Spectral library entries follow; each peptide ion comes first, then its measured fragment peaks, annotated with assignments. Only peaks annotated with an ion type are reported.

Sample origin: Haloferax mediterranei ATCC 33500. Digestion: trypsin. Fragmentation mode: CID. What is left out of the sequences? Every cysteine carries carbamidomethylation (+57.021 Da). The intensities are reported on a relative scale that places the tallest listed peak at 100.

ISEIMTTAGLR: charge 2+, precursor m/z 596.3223
- (84.043,19) E-H2O immonium
- (86.096,100) L/I immonium
- (102.055,17) E immonium
- (104.051,13) M immonium
- (173.130,25) a2+
- (201.123,25) b2+
- (312.155,25) b3-H2O+
- (330.165,30) b3+
- (517.307,15) y5+
- (587.806,10) p-NH3++
- (749.397,47) y7+
- (776.392,14) b7+
- (862.469,15) y8+
- (1078.554,20) y10+
Confidence: 99%

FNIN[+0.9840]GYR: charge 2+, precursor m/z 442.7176
- (86.096,41) L/I immonium
- (120.081,100) F immonium
- (175.118,22) y1+
- (234.122,18) a2+
- (245.093,15) b2-NH3+
- (262.120,64) b2+
- (395.201,44) y3+
- (433.706,7) p-H2O++
- (434.197,9) p-NH3++
- (510.229,34) y4+
- (530.223,7) b5-NH3+
- (623.309,13) y5+
- (720.329,19) y6-NH3+
- (737.356,24) y6+
Confidence: 99%